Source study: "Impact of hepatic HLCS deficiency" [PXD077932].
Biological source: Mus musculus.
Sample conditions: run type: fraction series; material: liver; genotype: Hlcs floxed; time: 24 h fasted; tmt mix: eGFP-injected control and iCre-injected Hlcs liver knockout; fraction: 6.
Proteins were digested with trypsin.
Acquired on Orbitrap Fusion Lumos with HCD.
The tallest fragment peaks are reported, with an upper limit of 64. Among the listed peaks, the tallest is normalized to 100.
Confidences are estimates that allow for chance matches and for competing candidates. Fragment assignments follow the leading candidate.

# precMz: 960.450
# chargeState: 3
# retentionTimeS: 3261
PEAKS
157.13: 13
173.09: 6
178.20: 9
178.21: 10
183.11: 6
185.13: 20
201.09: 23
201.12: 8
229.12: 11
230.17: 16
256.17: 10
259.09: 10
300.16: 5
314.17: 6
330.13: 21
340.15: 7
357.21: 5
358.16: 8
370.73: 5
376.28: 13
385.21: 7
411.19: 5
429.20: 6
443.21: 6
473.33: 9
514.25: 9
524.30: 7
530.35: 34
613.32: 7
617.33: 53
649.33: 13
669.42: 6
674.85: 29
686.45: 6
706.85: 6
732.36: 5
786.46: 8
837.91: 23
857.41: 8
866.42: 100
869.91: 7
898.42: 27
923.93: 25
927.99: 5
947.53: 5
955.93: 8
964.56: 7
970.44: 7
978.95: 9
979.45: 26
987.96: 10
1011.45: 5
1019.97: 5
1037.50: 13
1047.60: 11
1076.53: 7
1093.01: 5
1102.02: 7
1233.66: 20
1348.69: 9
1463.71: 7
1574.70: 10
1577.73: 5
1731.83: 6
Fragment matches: 376.28: y1+ | 530.35: y3+ | 686.45: y4+ | 964.56: y6+ | 649.33: y9++ | 706.85: y10++ | 869.91: y13++ | 898.42: y14++ | 955.93: y15++ | 1019.97: y16++ | 185.13: b2+ | 256.17: b3+ | 385.21: b4+ | 514.25: b5+ | 613.32: b6+ | 669.42: y4-NH3+ | 947.53: y6-NH3+ | 1047.60: y7-CH4SO+ | 1233.66: y9-CH4SO+ | 617.33: y9-CH4SO++ | 1348.69: y10-CH4SO+ | 674.85: y10-CH4SO++ | 1463.71: y11-CH4SO+ | 837.91: y13-CH4SO++ | 1731.83: y14-CH4SO+ | 866.42: y14-CH4SO++ | 923.93: y15-CH4SO++ | 987.96: y16-CH4SO++ | 1011.45: y16-NH3++ | 157.13: a2+ | 357.21: a4+ | 314.17: int LAE | 330.13: int AEE | 340.15: int EEV-H2O | 358.16: int EEV | 429.20: int AEEV | 443.21: int LAEE | 230.17: whole tag
Putative peptide: ALAEEVEVQDGPNDDGEM(ox)FMRPGK(tmt) (very strong)
Mods: oxidation on M18 and a TMT 6/10/11-plex tag on K24; Monoisotopic mass: 2878.3316 Da; Matched intensity: 72%; Bond coverage: 15 of 23; From protein: Cytochrome c1, heme protein, mitochondrial (Cyc1, Q9D0M3); Residues: 147-170; Taxon: Mus musculus; Neutral mass: 2878.328 Da; Order not shown by the fragments: A1-L2, E7-V8, P12-D14, G16-M18, F19-M20, P22-G23